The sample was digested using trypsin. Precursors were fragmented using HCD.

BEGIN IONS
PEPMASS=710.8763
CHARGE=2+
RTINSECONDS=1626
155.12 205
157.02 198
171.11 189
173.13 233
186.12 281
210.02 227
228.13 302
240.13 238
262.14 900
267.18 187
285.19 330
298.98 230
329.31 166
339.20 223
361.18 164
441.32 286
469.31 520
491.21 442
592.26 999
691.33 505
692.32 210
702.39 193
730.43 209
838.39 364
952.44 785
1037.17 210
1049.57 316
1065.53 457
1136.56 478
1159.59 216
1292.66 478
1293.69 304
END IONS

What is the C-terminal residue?
Lysine (K)

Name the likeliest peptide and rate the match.
KGVAINFVTNDDK
Reliability: 99%

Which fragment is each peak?
int(VA) 171.11, b2 186.12, int(IN) 228.13, y2 262.14, b3-H2O 267.18, b3 285.19, b4-NH3 339.20, a5 441.32, b5 469.31, y4 491.21, y5 592.26, y6 691.33, b7 730.43, y7 838.39, y8 952.44, y9 1065.53, y10 1136.56, b11 1159.59, y12 1292.66

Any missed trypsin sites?
The chain stayed uncut after K1, which makes 1.

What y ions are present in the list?
y2, y4, y5, y6, y7, y8, y9, y10 and y12.

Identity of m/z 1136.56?
The signal at m/z 1136.56 is annotated y10: the last 10 residues (AINFVTNDDK), charge 1+.